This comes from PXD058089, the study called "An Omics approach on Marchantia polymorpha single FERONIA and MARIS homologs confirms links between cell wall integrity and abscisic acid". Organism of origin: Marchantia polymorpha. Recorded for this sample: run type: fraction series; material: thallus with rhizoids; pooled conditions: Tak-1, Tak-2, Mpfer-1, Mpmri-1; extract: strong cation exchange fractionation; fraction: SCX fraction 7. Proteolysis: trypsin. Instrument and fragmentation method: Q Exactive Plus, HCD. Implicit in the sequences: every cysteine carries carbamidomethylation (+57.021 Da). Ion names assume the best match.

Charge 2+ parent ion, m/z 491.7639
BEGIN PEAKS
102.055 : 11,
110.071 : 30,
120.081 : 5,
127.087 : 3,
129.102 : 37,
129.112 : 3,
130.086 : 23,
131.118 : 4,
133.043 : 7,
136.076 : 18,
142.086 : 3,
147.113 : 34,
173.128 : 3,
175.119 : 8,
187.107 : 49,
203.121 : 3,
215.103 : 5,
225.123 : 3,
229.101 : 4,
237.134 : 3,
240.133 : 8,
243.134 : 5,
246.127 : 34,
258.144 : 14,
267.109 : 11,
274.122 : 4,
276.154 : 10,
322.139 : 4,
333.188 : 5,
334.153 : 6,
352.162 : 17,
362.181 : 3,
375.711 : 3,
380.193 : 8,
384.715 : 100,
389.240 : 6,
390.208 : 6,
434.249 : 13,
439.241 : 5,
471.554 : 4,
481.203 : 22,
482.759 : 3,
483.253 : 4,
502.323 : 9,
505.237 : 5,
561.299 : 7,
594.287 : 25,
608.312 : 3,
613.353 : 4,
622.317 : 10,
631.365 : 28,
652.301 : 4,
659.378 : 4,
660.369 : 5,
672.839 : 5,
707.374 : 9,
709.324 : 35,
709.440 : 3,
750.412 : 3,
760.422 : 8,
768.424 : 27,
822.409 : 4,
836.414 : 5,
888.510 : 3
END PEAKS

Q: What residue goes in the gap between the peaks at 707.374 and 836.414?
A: It works out to 129.040, which fits glutamate (E) (residue mass 129.043).

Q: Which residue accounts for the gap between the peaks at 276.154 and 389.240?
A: The gap amounts to 113.086; the matching residue is leucine or isoleucine (L/I) at residue mass 113.084.

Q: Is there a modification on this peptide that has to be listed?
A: Negative.

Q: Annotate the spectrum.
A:
* 147.113 = y1 +K
* 276.154 = y2 +E
* 389.240 = y3 +L
* 502.323 = y4 +L
* 631.365 = y5 +E
* 768.424 = y6 +H
* 384.715 = y6²⁺
* 434.249 = y7²⁺ +V
* 215.103 = b2 +DV
* 352.162 = b3 +H
* 481.203 = b4 +E
* 594.287 = b5 +L
* 707.374 = b6 +L
* 836.414 = b7 +E
* 129.102 = y1-H2O
* 130.086 = y1-NH3
* 258.144 = y2-H2O
* 613.353 = y5-H2O
* 750.412 = y6-H2O
* 375.711 = y6-H2O²⁺
* 334.153 = b3-H2O
* 187.107 = a2
* 482.759 = prec-H2O²⁺
* 483.253 = prec-NH3²⁺
* 225.123 = internal EL-H2O
* 237.134 = internal VH
* 243.134 = internal EL
* 267.109 = internal HE
* 362.181 = internal HEL-H2O
* 380.193 = internal HEL
* 102.055 = immonium E
* 110.071 = immonium H

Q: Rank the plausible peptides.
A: DVHELLEK (secure)

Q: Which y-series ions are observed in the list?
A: y1, y2, y3, y4, y5, y6 and y7.

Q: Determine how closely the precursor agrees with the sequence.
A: The calculated m/z comes out at 491.7638, for an error of +0.1 ppm.

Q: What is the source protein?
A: V-type proton ATPase subunit (AXG93_1762s1020, A0A176WB61), residues 121 to 128.